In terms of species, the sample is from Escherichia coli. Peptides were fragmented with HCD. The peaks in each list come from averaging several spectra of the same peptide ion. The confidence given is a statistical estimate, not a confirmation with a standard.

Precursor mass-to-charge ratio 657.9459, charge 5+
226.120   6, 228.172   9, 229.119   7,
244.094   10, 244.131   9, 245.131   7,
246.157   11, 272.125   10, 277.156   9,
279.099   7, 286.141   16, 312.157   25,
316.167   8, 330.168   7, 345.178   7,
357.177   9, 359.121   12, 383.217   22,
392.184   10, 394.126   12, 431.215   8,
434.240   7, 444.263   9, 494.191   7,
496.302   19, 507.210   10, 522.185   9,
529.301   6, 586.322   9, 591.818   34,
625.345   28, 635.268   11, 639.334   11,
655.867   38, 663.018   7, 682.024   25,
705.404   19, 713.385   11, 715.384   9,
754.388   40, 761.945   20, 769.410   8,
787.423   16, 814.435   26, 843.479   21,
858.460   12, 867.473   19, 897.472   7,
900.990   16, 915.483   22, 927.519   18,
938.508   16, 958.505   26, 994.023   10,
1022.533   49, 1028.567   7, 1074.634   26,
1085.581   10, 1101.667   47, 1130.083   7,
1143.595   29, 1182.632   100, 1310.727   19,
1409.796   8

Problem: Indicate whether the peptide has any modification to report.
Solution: No, nothing to report.

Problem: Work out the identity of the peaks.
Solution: y2 = 246.16 | y3 = 383.22 | y4 = 496.30 | y5 = 625.35 | y6 = 754.39 | y7 = 867.47 | y7++ = 434.24 | y8 = 938.51 | y9 = 1085.58 | y10 = 1182.63 | y10++ = 591.82 | y11 = 1310.73 | y11++ = 655.87 | y12 = 1409.80 | y12++ = 705.40 | y13++ = 761.95 | y14++ = 843.48 | y15++ = 900.99 | y16++ = 958.51 | y16+++ = 639.33 | y17++ = 994.02 | y17+++ = 663.02 | y18++ = 1022.53 | y18+++ = 682.02 | b3 = 330.17 | b4 = 431.22 | b7 = 787.42 | b8 = 858.46 | b9 = 915.48 | b10 = 1028.57 | b11 = 1143.60 | b3-H2O = 312.16 | b7-H2O = 769.41 | b9-H2O = 897.47 | int VK = 228.17 | int LD = 229.12 | int GAD = 244.09 | int DK = 244.13 | int PF = 245.13 | int DVG = 272.13 | int YL = 277.16 | int DY = 279.10 | int GLD = 286.14 | int PFA = 316.17 | int TDK = 345.18 | int AGLD = 357.18 | int GADD = 359.12 | int DYL = 392.18 | int DDY = 394.13 | int KPFA = 444.26 | int DDYL = 507.21

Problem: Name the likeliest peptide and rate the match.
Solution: DTLTDKIAGLDVGADDYLVKPFALEELHAR (confidence 0.99)

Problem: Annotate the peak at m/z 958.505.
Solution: The signal at m/z 958.505 is annotated y16++: the last 16 residues (DDYLVKPFALEELHAR), charge 2+.